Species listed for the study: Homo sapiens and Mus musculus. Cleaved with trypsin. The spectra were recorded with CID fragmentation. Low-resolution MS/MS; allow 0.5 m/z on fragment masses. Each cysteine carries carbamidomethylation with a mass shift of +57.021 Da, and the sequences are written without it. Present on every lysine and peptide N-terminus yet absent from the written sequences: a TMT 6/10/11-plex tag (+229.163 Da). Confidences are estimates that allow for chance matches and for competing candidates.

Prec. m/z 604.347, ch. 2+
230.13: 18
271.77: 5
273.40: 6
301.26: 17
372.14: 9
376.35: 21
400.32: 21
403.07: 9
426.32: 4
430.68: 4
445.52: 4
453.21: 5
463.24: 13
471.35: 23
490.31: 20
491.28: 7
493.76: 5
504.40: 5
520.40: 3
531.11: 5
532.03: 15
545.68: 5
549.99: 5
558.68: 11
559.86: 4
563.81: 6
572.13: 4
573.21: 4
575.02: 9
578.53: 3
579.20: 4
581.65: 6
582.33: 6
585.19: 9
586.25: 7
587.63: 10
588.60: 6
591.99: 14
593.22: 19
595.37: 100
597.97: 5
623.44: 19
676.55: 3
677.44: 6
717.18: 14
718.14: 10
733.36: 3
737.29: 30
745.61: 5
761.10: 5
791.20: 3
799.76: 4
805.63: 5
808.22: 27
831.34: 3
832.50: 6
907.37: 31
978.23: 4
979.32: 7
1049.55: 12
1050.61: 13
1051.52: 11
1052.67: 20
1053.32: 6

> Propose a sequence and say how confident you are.
AVANCSK, probability 99%

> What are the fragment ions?
595.37  precursor-H2O 2+
907.37  y6
737.29  y4
808.22  y5
471.35  b3
400.32  b2
376.35  y1
623.44  y3
301.26  b1
463.24  y2
585.19  b4
372.14  a2
832.50  b6
453.21  b3-H2O

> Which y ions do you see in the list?
y1, y2, y3, y4, y5 and y6.

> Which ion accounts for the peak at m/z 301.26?
m/z 301.26 is identified as b1, representing the first residue (A), charge 1+.

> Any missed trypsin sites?
None present.